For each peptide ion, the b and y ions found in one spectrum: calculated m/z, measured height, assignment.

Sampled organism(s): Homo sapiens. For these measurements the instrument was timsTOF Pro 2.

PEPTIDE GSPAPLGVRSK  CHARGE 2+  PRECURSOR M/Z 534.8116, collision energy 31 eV
756.473|100 = y7
546.336|34 = y5
827.510|22 = y8
659.420|21 = y6
523.287|15 = b6
313.151|15 = b4
242.114|14 = b3
580.309|11 = b7
410.203|11 = b5
924.562|10 = y9
489.314|10 = y4

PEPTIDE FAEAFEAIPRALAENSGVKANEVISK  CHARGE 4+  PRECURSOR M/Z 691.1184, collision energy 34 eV
1172.137|100 = y22++
942.021|90 = y18++
348.155|83 = b3
1034.081|72 = y20++
494.295|65 = y9++
1098.603|60 = y21++
689.383|52 = y6
760.420|47 = y7
419.193|45 = b4
888.515|41 = y8
1044.605|34 = y10
575.340|34 = y5
1131.637|30 = y11
1245.680|28 = y12
766.341|7 = b7

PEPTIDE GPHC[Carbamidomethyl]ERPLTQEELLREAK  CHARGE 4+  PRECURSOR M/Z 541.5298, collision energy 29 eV
858.504|100 = y7
365.235|97 = y6++
774.367|86 = b13++
474.229|82 = b8++
713.899|76 = y12++
608.830|71 = y10++
616.378|69 = y5
588.783|60 = b10++
653.304|59 = b11++
791.949|58 = y13++
218.150|57 = y2
717.825|54 = b12++
524.753|50 = b9++
1053.542|46 = y17++
936.486|45 = y15++
856.471|36 = y14++
429.756|36 = y7++
503.294|31 = y4
1048.499|29 = b9
729.462|28 = y6
292.140|22 = b3